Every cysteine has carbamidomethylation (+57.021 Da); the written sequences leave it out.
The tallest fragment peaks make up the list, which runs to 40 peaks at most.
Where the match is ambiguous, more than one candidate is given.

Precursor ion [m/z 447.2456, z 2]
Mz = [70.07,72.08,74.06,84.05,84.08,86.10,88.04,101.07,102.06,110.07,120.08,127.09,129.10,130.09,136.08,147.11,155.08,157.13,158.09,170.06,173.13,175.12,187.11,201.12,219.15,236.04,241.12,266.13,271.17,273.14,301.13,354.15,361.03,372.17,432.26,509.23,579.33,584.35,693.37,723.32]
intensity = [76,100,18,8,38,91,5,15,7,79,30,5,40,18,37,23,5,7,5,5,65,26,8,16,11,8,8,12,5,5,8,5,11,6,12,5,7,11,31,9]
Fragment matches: 175.12 = y1 +R; 432.26 = y4 +TVG; 579.33 = y5 +F; 693.37 = y6 +N; 201.12 = b2 +TV; 158.09 = y1-NH3; 74.06 = a1; 173.13 = a2; 72.08 = immonium V; 120.08 = immonium F
Leading candidate: TVNFTVGR
Probability: 0.99
Alternatives: -
Calculated monoisotopic mass: 892.4767 Da | Mass error: -0.0 ppm | Cleavages seen: 4 of 7

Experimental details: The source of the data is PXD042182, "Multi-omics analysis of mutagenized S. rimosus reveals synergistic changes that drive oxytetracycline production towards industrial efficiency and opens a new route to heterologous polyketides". The sample derives from Streptomyces rimosus subsp. rimosus. Sample details: material: cells. Protease: trypsin. Acquired on Q Exactive HF. Fragments with a clear isotope pattern were recalculated as singly charged ions.